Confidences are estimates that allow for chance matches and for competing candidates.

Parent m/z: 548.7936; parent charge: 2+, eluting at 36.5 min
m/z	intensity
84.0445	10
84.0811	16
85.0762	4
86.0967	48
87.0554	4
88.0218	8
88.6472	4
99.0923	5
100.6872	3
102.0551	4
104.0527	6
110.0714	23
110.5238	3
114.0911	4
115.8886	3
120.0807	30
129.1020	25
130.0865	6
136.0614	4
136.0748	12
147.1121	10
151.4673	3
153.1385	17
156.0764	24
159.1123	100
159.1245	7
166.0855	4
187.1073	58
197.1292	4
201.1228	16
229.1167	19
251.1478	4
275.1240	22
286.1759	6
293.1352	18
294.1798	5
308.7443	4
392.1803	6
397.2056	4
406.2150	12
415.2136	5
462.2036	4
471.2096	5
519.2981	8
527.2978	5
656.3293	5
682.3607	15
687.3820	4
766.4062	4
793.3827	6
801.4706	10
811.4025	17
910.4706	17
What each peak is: 156.08 = y(1) +H; 293.14 = y(2) +H; 406.22 = y(3) +L; 519.30 = y(4) +L; 682.36 = y(5) +Y; 811.40 = y(6) +E; 910.47 = y(7) +V; 187.11 = b(2) +SV; 286.18 = b(3) +V; 415.21 = b(4) +E; 275.12 = y(2)-H2O; 793.38 = y(6)-H2O; 397.21 = b(4)-H2O; 159.11 = a(2); 201.12 = internal VE-CO; 229.12 = internal VE; 251.15 = internal LH; 392.18 = internal VEY; 84.04 = imm E-H2O; 86.10 = imm L/I; 102.06 = imm E; 110.07 = imm H; 136.07 = imm Y
Candidate: SVVEYLLHH
Assignment confidence: 99%
Modifications: none
Calculated monoisotopic mass: 1095.5713 Da
Share of listed intensity explained: 68%
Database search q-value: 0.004
Protein match: Poly [ADP-ribose] polymerase tankyrase-1 (TNKS, O95271)
Species: Homo sapiens

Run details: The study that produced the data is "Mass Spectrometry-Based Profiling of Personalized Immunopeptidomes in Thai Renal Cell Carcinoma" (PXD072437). This sample is of Homo sapiens origin. Experimental condition: material: kidney tumour tissue; clinical group: renal cell carcinoma; extract: HLA class I immunopeptides (W6/32 immunoprecipitation); fraction: 6. Keep in mind that nobody digested this sample with a protease before measuring it. The measurements were made on Q Exactive HF.